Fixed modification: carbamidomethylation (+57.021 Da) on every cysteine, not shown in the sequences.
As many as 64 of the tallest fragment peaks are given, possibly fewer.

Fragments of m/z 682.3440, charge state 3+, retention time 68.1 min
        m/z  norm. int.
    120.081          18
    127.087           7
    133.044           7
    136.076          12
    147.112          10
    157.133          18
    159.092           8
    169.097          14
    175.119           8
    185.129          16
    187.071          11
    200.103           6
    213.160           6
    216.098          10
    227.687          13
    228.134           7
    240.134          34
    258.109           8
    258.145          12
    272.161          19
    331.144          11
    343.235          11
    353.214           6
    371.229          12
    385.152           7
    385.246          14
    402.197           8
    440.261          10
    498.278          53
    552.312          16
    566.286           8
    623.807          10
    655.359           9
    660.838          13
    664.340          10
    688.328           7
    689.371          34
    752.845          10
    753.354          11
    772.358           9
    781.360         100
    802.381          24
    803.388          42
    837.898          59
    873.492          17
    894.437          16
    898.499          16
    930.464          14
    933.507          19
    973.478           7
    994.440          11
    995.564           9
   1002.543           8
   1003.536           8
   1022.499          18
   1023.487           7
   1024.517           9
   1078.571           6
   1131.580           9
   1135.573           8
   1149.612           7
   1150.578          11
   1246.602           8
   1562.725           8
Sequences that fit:
1) VSALLGEEDEEALHYLTR, 99%
PTMs: none | Elemental formula: C89H141N23O32 | Calculated mass: 2044.0113 Da | Mass error: -0.6 ppm | Matched intensity: 54% | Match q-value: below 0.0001 | Protein's organism: Homo sapiens | Precursor neutral mass: 2044.010 Da | Specificity: one end was not made by the enzyme | Order taken from the database: S2-A3, A12-L13, Y15-T17
Labelled peaks: [(781.360, "y13++"), (837.898, "y14++"), (689.371, "y5"), (240.134, "b3-H2O"), (272.161, "internal-SAL"), (157.133, "internal-AL-CO"), (873.492, "y7"), (552.312, "y4"), (185.129, "internal-AL"), (894.437, "y15++"), (169.097, "b2-H2O"), (385.246, "internal-SALL"), (258.145, "b3"), (371.229, "b4"), (136.076, "imm Y"), (343.235, "a4"), (187.071, "internal-GE"), (753.354, "y12++ isotope"), (752.845, "y12++"), (623.807, "y10++"), (772.358, "y13-H2O++"), (1131.580, "y9"), (175.119, "y1"), (566.286, "y9++"), (1246.602, "y10"), (1002.543, "y8"), (688.328, "y11++"), (973.478, "y17++"), (353.214, "b4-H2O")]

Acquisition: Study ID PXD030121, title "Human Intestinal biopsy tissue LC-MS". The biological material was derived from Homo sapiens. Experimental condition: material: colon biopsy tissue; clinical group: severe ulcerative colitis; treatment: none (no infliximab history). The protein sample was treated with trypsin for digestion. The peptide ions were fragmented by HCD; the mass spectrometer was Orbitrap Exploris 480.